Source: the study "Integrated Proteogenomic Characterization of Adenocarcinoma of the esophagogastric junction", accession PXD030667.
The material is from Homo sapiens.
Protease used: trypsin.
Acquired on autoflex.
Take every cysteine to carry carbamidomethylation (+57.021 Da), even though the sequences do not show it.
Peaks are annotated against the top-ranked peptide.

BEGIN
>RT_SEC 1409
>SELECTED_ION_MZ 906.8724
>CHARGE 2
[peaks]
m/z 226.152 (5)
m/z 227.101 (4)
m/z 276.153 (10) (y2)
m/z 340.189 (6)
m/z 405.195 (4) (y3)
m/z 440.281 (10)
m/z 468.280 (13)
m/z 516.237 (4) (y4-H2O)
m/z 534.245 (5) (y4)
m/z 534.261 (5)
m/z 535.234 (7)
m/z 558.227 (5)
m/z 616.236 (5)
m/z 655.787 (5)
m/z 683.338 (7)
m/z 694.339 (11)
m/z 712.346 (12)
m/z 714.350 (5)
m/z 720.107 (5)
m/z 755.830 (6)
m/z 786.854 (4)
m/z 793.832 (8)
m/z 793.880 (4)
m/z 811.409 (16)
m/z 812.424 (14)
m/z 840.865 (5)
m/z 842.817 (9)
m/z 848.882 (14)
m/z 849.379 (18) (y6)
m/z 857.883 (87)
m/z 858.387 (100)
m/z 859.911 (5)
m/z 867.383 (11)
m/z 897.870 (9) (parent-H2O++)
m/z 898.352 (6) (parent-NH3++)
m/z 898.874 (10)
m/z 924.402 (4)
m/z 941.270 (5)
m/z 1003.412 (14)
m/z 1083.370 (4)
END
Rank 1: WIMM[Oxidation]EAEGEWEEEK
P(correct): 0.60
Also possible: WIM[Oxidation]MEAEGEWEEEK, 0.30
Source protein: Microtubule-actin cross-linking factor 1, isoforms 6/7 (MACF1, O94854) | Organism: Homo sapiens | Precursor neutral mass: 1811.730 Da